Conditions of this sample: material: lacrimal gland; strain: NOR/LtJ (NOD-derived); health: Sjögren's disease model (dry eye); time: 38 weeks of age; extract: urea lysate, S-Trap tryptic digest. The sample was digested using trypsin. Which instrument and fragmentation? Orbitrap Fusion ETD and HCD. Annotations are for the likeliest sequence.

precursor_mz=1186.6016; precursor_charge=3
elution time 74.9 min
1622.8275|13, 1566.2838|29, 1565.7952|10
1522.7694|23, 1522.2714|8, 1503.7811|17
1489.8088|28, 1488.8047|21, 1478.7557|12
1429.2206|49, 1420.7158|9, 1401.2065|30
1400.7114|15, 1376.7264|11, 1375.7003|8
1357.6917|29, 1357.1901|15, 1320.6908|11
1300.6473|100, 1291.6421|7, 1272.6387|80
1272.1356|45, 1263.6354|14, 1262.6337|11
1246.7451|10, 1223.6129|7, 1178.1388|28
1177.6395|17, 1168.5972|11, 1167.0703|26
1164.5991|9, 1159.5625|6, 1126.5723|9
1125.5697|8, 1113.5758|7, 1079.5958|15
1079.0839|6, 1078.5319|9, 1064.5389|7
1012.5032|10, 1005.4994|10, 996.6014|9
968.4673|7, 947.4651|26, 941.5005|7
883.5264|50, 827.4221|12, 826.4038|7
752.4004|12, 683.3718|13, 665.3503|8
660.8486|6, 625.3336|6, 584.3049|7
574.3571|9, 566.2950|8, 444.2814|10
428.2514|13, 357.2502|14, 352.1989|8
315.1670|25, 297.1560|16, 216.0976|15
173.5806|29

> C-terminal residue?
R (arginine).

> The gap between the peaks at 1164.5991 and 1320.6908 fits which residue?
The two peaks differ by 156.0917; this matches arginine (R), residue mass 156.1011.

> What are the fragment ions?
1164.5991: y11
1320.6908: y12 +R
660.8486: y12²⁺
1522.7694: y14 +SD
826.4038: y15²⁺ +E
947.4651: y17²⁺ +LE
1167.0703: y21²⁺
1223.6129: y22²⁺ +L
1272.1356: y23²⁺ +P
1300.6473: y24²⁺ +G
1357.1901: y25²⁺ +I
1400.7114: y26²⁺ +S
1429.2206: y27²⁺ +G
1478.7557: y28²⁺ +V
1522.2714: y29²⁺ +S
1565.7952: y30²⁺ +S
216.0976: b2 +NT
315.1670: b3 +V
428.2514: b4 +L
1263.6354: y23-NH3²⁺
1291.6421: y24-H2O²⁺
1420.7158: y27-NH3²⁺
297.1560: b3-H2O
584.3049: b6-H2O
683.3718: b7-H2O
827.4221: b9-H2O
941.5005: b10-NH3
1272.6387: y23²⁺ 13C
1357.6917: y25²⁺ 13C
1401.2065: y26²⁺ 13C
1566.2838: y30²⁺ 13C

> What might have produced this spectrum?
* NTVLSSVGSIGPLPNLDLEESDRPNSTITTSSTR (0.99)

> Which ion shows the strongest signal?
The peak at m/z 1300.6473 is assigned to y24²⁺, which represents the last 24 residues (GPLPNLDLEESDRPNSTITTSSTR), charge 2+.

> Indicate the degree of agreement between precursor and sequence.
A theoretical m/z of 1186.6025 puts the error at -0.8 ppm.

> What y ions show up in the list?
y11, y12, y14, y15, y17, y21, y22, y23, y24, y25, y26, y27, y28, y29 and y30.

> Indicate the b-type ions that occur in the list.
b2, b3 and b4.